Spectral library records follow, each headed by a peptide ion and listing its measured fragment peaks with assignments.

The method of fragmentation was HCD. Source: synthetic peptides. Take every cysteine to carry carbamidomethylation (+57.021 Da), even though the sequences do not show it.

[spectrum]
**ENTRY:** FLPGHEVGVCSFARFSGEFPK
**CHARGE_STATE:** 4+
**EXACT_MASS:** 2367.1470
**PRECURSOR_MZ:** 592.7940
mass/charge|Relative|Annotation
110.071|25|immonium H
112.075|6|
120.072|5|
120.081|100|immonium F
129.102|39|y1-H2O
130.085|9|y1-NH3
133.042|6|immonium C(cam)
136.075|15|
140.070|9|
141.102|5|
143.117|10|
147.113|22|y1
155.081|9|int(PG)
157.133|9|
159.091|7|
169.097|7|
173.128|7|
175.118|10|
179.048|5|
183.148|11|int(LP-CO)
185.127|7|
199.180|12|
201.123|13|int(EV-CO)
205.095|5|
211.143|8|int(LP)
213.087|6|
215.138|9|
217.133|5|int(FP-CO)
226.154|10|y2-H2O
229.117|5|int(EV)
233.164|68|a2
235.105|6|
240.135|8|
244.165|60|y2
245.130|6|int(FP)
260.194|5|
261.158|15|b2
292.138|14|int(PGH)
391.234|8|y3
421.180|12|int(PGHE)
427.743|6|
520.256|13|
564.293|6|
574.310|9|
577.279|11|
578.299|5|
583.328|8|
583.820|8|
584.303|5|y10-H2O^2
636.825|14|y11^2
651.981|35|y17^3
659.288|6|
663.333|7|b6-H2O
667.357|5|
670.983|7|y18^3
671.320|13|y18^3 isotope
674.325|7|
676.346|9|
686.387|6|
697.337|14|
699.352|6|
703.338|59|y19^3
716.833|20|y12^2
723.388|5|
739.388|5|
745.389|6|
746.383|6|
749.895|5|
750.396|6|
753.405|7|
766.360|10|y13^2
774.917|6|
775.437|8|
776.411|6|
780.401|5|b7
782.349|7|
787.441|5|
788.446|5|
794.880|32|y14^2
799.926|5|
805.408|5|
811.399|7|y7
814.898|5|
817.437|12|
826.447|5|
831.454|8|
844.415|27|y15^2
855.886|5|
859.393|16|
867.409|6|
882.424|6|
899.920|5|y16-H2O^2
908.934|26|y16^2
918.932|7|
931.475|6|
932.922|15|
977.445|6|
1029.514|5|
1086.544|6|
1444.678|6|
Assignment confidence: 99%